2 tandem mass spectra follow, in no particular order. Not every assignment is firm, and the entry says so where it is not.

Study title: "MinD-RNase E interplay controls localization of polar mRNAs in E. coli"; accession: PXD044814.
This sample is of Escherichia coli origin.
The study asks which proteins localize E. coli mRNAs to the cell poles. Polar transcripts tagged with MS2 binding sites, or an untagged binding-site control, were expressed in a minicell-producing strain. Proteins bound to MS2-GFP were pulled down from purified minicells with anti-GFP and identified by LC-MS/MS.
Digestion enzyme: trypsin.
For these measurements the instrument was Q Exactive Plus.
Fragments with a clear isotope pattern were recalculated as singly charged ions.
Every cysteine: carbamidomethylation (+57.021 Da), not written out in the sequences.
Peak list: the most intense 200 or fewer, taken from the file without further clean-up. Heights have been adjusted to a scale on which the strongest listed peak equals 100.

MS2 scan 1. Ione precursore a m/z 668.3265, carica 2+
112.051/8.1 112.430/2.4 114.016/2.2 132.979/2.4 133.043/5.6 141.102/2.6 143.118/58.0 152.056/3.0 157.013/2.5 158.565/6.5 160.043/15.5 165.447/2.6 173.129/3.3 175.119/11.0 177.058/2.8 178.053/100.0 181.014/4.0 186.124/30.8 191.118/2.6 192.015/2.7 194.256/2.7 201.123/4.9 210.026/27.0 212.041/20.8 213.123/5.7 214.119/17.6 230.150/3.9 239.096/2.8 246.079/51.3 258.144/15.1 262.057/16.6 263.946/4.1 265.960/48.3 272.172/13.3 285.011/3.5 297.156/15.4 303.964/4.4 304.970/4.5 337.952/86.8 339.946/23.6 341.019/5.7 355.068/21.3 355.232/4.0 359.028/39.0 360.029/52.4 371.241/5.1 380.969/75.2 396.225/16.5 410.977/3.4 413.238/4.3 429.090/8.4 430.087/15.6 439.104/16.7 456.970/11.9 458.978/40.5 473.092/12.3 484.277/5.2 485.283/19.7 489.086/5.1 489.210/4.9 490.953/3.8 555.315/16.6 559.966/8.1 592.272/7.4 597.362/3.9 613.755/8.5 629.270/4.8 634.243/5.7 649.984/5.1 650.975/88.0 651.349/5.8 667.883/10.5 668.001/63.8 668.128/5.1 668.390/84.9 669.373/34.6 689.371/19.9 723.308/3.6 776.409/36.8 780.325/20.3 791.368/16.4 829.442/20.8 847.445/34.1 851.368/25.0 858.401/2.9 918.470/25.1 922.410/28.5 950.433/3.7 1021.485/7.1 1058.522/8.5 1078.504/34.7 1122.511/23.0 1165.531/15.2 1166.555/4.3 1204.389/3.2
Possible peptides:
1) NVTVMAM(ox)DSVPR, likely, 65%
2) anything else, unlikely, 35%
Labelled peaks: 175.119 (y1), 272.172 (y2), 371.241 (y3), 791.368 (y7), 922.410 (y8), 1021.485 (y9), 1122.511 (y10), 214.119 (b2), 297.156 (b3-H2O), 396.225 (b4-H2O), 186.124 (a2)

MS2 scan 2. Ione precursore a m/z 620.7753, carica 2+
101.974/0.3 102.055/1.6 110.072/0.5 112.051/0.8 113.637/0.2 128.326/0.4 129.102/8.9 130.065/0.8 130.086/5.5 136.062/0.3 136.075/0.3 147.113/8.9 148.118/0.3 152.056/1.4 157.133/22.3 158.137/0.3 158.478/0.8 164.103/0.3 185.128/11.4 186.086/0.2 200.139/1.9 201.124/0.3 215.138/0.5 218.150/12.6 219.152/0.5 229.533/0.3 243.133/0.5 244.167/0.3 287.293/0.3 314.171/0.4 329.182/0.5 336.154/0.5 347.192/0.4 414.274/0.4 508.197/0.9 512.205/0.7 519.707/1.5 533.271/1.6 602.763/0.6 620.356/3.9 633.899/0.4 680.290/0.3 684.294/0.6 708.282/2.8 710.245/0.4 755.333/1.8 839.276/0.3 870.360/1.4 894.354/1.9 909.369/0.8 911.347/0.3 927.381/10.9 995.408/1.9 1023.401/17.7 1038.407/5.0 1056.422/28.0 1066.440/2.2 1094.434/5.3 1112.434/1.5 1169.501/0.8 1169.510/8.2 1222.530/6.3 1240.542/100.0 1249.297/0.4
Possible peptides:
1) ALEGDAEWEAK with a sodium ion in place of a proton (+21.982 Da) (unlocalised), probable, 90%
Taxon: Escherichia coli
Labelled peaks: 147.113 (y1), 218.150 (y2), 347.192 (y3), 533.271 (y4), 684.294 (y5), 755.333 (y6), 870.360 (y7), 927.381 (y8), 1056.422 (y9), 1169.510 (y10), 185.128 (b2), 314.171 (b3), 708.282 (b7), 894.354 (b8), 1023.401 (b9), 1094.434 (b10), 129.102 (y1-H2O), 130.086 (y1-NH3), 200.139 (y2-H2O), 201.124 (y2-NH3), 329.182 (y3-H2O), 909.369 (y8-H2O), 1038.407 (y9-H2O), 519.707 (y9-H2O++), 157.133 (a2), 680.290 (a7), 995.408 (a9), 1066.440 (a10), 1240.542 (precursor), 215.138 (int LE-CO), 243.133 (int LE), 102.055 (Imm-E), 148.118 (y1 13C), 158.137 (a2 13C), 219.152 (y2 13C)